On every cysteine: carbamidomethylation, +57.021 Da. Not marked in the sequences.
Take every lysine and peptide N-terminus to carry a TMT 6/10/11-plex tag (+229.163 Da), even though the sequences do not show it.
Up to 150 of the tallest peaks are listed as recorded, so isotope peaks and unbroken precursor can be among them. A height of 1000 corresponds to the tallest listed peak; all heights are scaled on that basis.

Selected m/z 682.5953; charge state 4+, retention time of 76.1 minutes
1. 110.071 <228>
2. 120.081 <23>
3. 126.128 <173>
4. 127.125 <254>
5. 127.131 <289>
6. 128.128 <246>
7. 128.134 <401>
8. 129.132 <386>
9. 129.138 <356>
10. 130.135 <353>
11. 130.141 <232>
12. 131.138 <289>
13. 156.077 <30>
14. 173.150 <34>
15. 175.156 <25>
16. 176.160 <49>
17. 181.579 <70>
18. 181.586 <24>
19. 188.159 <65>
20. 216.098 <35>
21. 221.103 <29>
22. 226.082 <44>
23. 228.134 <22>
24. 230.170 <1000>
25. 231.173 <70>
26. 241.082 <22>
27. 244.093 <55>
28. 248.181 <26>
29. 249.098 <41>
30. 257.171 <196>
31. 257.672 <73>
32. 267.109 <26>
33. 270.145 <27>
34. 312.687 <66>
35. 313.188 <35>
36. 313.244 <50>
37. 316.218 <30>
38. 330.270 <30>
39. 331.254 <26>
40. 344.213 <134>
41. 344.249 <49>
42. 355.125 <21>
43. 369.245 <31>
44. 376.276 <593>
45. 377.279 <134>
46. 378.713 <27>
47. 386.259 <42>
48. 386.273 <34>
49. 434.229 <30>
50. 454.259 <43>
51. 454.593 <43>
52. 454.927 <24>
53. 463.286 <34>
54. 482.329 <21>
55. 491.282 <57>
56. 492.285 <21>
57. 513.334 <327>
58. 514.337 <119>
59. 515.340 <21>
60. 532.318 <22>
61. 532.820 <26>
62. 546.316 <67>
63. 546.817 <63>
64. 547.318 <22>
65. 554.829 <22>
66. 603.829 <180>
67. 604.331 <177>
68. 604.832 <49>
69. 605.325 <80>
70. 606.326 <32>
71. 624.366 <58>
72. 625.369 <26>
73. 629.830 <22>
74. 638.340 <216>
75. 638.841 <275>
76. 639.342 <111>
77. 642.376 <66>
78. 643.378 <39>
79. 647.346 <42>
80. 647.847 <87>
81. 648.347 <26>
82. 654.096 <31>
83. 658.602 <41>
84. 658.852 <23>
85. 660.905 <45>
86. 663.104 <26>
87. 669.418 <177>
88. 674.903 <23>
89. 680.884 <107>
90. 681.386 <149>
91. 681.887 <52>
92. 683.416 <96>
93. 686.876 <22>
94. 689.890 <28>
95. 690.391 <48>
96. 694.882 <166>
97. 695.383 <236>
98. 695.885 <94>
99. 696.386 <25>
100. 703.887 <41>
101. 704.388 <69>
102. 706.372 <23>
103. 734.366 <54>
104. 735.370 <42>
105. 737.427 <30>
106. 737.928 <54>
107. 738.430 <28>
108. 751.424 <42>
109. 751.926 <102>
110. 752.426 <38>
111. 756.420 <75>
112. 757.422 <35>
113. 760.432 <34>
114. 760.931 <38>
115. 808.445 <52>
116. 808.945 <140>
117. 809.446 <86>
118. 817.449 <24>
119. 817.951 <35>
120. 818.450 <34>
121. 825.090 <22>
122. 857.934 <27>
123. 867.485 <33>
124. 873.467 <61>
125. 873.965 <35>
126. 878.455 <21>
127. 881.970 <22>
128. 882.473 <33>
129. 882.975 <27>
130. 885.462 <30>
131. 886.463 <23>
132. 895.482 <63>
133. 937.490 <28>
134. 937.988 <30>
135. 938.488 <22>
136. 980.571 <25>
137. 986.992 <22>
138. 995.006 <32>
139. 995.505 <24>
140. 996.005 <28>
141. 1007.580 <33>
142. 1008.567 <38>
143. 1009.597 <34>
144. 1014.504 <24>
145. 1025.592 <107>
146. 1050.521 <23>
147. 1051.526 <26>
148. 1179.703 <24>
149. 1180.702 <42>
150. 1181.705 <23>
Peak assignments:
376.28: y1
513.33: y2
257.17: y2++
642.38: y3
756.42: y4
378.71: y4++
885.46: y5
1014.50: y6
344.21: b1
491.28: b2
605.33: b3
734.37: b4
546.32: b5++
603.83: b6++
624.37: y3-H2O
312.69: y3-H2O++
434.23: y5-H2O++
638.34: b7-H3PO4++
694.88: b8-H3PO4++
751.42: b9-H3PO4++
808.45: b10-H3PO4++
937.49: b12-H3PO4++
316.22: a1
463.29: a2
706.37: a4
110.07: imm(H)
120.08: imm(F)
230.17: intact tag
126.13: tag reporter
127.13: tag reporter
127.13: tag reporter
128.13: tag reporter
128.13: tag reporter
129.13: tag reporter
129.14: tag reporter
130.14: tag reporter
130.14: tag reporter
131.14: tag reporter
231.17: intact tag isotope
257.67: y2++ isotope
313.19: y3-H2O++ isotope
377.28: y1 isotope
492.29: b2 isotope
514.34: y2 isotope
515.34: y2 2nd isotope
546.82: b5++ isotope
547.32: b5++ 2nd isotope
604.33: b6++ isotope
604.83: b6++ 2nd isotope
606.33: b3 isotope
625.37: y3-H2O isotope
638.84: b7-H3PO4++ isotope
639.34: b7-H3PO4++ 2nd isotope
643.38: y3 isotope
695.38: b8-H3PO4++ isotope
695.89: b8-H3PO4++ 2nd isotope
696.39: b8-H3PO4++ 3rd isotope
735.37: b4 isotope
757.42: y4 isotope
886.46: y5 isotope
937.99: b12-H3PO4++ isotope
938.49: b12-H3PO4++ 2nd isotope
Potential peptides:
* NFNEKDS[Phospho]LLNEENEHK | 99%
Modified residues: phosphorylation on S7; Formula: C106[13C]12H187N27[15N]3O41P; Mass error: -0.0 ppm; Share of listed intensity explained: 70%; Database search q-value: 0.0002; Source protein: Rhoptry protein (PF3D7_1466900, Q8IKG8); Location: 312-327; Order not shown by the fragments: S7-N10

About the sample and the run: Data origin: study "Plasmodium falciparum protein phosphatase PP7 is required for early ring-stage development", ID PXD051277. The sample material stems from Plasmodium falciparum 3D7. Sample conditions: strain: 3D7 DiCre PP7-HA:loxP; material: schizonts (saponin-lysed parasite pellet); medium: RPMI 1640 with Albumax II in human erythrocytes; extract: SMOAC phosphopeptide enrichment, basic reversed-phase fractionation; tmt channels: vehicle (DMSO) vs rapamycin-induced PP7 disruption, 5 each; fraction: fraction 4. For digestion, trypsin was used. Instrument used: Orbitrap Eclipse. Fragmentation used: HCD.